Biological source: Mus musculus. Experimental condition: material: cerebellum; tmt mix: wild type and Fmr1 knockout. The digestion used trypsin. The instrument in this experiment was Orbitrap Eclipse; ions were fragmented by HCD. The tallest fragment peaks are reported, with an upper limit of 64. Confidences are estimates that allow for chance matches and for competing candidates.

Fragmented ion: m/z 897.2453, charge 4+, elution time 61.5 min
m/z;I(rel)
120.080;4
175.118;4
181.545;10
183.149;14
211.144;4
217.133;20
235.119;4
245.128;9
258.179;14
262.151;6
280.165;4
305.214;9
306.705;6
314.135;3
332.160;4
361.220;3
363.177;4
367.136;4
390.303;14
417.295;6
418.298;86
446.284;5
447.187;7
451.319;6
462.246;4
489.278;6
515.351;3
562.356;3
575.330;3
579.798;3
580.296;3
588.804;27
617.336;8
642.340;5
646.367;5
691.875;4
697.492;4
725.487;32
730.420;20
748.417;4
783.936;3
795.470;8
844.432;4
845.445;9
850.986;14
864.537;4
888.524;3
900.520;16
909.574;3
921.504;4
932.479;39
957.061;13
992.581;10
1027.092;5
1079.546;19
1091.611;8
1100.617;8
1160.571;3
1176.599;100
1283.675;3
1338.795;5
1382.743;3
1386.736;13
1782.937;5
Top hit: (+304.21)-LPPLPSLTSQPHQVLASEPIPFSDLQQVSR
Confidence in the match: almost certain, 99%
Modifications: a TMTpro tag on the N-terminus
Molecular formula: C156[13C]7H262N40[15N]2O48
Monoisotopic mass: 3584.9527 Da
Explained intensity: 84%
Bonds covered: 20 of 29
Organism: Mus musculus
Observed mass: 3584.952 Da
Peak assignments: 120.080 -> F immonium, 175.118 -> y1, 183.149 -> int PL-CO, 211.144 -> int PL, 217.133 -> int PF-CO, 235.119 -> int PH, 245.128 -> int PF, 262.151 -> y2, 305.214 -> intact tag, 314.135 -> int SEP, 332.160 -> int PFS, 361.220 -> y3, 363.177 -> int QPH, 390.303 -> a1, 418.298 -> b1, 447.187 -> int PFSD, 462.246 -> int PHQV, 489.278 -> y4, 515.351 -> b2, 575.330 -> int PHQVL, 579.798 -> y10-H2O 2+, 580.296 -> y10-NH3 2+, 588.804 -> y10 2+, 617.336 -> y5, 646.367 -> int PHQVLA, 697.492 -> a4, 725.487 -> b4, 730.420 -> y6, 845.445 -> y7, 850.986 -> b13 2+, 900.520 -> b14 2+, 909.574 -> b6, 932.479 -> y8, 957.061 -> b15 2+, 992.581 -> b16 2+, 1027.092 -> b17-H2O 2+, 1079.546 -> y9, 1091.611 -> b18-H2O 2+, 1100.617 -> b18 2+, 1176.599 -> y10, 1338.795 -> b10, 1386.736 -> y12